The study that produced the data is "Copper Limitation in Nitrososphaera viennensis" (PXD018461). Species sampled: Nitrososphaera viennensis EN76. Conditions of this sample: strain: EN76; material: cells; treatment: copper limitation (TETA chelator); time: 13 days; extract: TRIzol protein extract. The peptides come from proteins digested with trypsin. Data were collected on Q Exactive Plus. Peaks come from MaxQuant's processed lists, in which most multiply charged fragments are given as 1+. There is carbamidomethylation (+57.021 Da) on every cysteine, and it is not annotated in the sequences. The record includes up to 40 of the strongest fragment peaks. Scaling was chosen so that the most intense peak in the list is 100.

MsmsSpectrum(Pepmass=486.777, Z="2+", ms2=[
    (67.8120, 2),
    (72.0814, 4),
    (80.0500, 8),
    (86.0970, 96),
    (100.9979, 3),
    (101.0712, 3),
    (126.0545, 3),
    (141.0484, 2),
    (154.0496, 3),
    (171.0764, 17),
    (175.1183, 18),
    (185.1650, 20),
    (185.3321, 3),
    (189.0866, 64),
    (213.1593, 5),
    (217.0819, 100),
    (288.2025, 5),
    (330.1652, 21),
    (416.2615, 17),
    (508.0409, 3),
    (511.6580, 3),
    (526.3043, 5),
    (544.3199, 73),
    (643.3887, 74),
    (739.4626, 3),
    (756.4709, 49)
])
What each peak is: 175.1183: y1; 288.2025: y2; 416.2615: y3; 544.3199: y4; 643.3887: y5; 756.4709: y6; 217.0819: b2; 330.1652: b3; 189.0866: a2; 185.1650: int(IV-CO); 213.1593: int(IV); 72.0814: Imm-V; 86.0970: Imm-L/I; 101.0712: Imm-Q
Best candidate: SEIVQQIR 0.99
Mods: none
Chemical formula: C41H73N13O14
Calculated mass: 971.5400 Da
Bond coverage: 6 of 7
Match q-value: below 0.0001
Species: Nitrososphaera viennensis